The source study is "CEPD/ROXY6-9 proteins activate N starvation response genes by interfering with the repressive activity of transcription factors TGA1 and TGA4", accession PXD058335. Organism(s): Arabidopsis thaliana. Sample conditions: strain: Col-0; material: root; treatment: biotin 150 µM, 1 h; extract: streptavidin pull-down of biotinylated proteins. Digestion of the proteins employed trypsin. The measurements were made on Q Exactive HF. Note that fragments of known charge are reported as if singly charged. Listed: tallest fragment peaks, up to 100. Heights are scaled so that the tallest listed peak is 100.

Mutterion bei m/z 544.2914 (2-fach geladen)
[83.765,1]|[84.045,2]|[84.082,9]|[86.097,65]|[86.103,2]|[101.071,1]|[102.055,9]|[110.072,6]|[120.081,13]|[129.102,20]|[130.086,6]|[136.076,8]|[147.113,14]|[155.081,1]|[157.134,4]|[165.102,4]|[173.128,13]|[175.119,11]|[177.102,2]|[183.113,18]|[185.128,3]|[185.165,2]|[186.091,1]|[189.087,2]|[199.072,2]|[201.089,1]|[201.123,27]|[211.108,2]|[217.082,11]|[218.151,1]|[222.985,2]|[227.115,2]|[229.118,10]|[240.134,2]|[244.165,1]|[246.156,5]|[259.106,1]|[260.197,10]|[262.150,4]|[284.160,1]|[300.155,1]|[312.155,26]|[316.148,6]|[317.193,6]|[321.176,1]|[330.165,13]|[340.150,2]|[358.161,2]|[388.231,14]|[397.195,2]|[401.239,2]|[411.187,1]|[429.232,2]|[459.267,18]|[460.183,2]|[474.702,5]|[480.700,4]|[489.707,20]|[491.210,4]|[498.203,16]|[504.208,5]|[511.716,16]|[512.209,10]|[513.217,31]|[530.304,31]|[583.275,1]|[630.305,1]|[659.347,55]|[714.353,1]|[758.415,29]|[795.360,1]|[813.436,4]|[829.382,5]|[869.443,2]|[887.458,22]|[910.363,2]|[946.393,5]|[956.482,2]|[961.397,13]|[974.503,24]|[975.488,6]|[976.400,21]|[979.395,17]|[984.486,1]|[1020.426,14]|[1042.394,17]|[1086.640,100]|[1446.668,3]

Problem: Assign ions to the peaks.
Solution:
immonium E-H2O	84.045
immonium L/I	86.097
immonium E	102.055
a_2	173.128
y_1	175.119
b_2-H2O	183.113
internal-SE-CO	189.087
internal-SE-H2O	199.072
b_2	201.123
internal-EV-H2O	211.108
internal-SE	217.082
internal-EV	229.118
y_2	246.156
internal-VEA	300.155
b_3-H2O	312.155
internal-SEV	316.148
y_3	317.193
b_3	330.165
internal-EVE-H2O	340.150
internal-EVE	358.161
y_4	388.231
a_4	401.239
b_4	429.232
y_5	459.267
y_6	530.304
y_7	659.347
y_8	758.415
y_9-H2O	869.443
y_9	887.458
y_10-H2O	956.482

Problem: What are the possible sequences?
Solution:
- ISEVEAAAAAR [99%]